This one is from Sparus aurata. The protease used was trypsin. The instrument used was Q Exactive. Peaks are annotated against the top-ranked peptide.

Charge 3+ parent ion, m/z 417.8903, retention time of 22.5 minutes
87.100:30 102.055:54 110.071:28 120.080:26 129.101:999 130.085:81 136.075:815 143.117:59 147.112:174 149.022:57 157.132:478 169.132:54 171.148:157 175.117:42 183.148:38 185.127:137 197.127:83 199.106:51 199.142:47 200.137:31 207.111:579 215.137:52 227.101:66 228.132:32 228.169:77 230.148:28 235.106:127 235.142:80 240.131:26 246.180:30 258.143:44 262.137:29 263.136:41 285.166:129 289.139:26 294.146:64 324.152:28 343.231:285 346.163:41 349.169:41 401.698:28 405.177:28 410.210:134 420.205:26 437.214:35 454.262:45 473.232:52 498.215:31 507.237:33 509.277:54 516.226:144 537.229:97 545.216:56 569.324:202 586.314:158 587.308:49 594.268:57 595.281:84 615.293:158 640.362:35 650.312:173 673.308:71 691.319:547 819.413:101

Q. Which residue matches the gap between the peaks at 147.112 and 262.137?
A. The observed gap, 115.025, agrees with the residue mass of aspartate (D), 115.027.

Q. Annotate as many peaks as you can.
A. y1 +K 147.112, y2 +D 262.137, y3 +S 349.169, y4 +A 420.205, y5 +S 507.237, y6 +S 594.268, y7 +P 691.319, y7²⁺ 346.163, y8 +K 819.413, y8²⁺ 410.210, y10²⁺ +VV 509.277, b2 +AY 235.106, y1-H2O 129.101, y1-NH3 130.085, y7-H2O 673.308, y8-NH3²⁺ 401.698, a2 207.111, internal PSSASD 545.216, Imm-Y 136.075

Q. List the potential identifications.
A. AYVVKPSSASDK
Est. probability: 99%

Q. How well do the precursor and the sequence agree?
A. Compared with the calculated m/z (417.8908), the error amounts to -1.3 ppm.

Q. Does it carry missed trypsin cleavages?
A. Count: 0.

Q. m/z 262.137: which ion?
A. The peak at m/z 262.137 is y2: the last 2 residues (DK), charge 1+.

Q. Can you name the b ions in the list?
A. b2.